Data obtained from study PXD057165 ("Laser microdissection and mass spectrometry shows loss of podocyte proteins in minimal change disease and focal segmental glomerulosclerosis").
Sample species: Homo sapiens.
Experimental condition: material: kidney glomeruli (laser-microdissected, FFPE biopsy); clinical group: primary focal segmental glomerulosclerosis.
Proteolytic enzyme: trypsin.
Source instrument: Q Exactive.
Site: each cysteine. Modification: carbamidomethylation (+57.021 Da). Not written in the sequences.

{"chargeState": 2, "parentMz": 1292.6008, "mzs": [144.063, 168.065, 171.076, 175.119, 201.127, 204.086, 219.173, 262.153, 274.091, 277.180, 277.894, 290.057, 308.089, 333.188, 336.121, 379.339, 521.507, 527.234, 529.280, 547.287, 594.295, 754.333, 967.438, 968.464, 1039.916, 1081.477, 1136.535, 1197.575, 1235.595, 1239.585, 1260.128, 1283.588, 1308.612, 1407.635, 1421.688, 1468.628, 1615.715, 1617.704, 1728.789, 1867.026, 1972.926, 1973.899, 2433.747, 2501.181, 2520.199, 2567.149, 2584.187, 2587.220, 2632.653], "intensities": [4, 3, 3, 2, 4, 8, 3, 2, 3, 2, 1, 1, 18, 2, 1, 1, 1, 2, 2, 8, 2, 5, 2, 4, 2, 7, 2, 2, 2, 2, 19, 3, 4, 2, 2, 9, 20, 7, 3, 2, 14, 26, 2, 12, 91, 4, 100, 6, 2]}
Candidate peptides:
* KFSTM[+15.9949]PFLFCNINNVCNFASR with an M+1 precursor, probability 98%
Calculated monoisotopic mass: 2582.1869 Da | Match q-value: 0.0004 | Source protein: Collagen alpha-1(IV) chain (COL4A1, P02462) | Precursor neutral mass: 2583.187 Da (M+1 peak)
Peak identities: y1+ at 175.119 | y2+ at 262.153 | y3+ at 333.188 | b5-CH4SO+ at 547.287 | y5+ at 594.295 | y6+ at 754.333 | y8+ at 967.438 | y9+ at 1081.477 | parent-NH3++ at 1283.588 | y11+ at 1308.612 | y12+ at 1468.628 | y13+ at 1615.715 | y14+ at 1728.789 | y16+ at 1972.926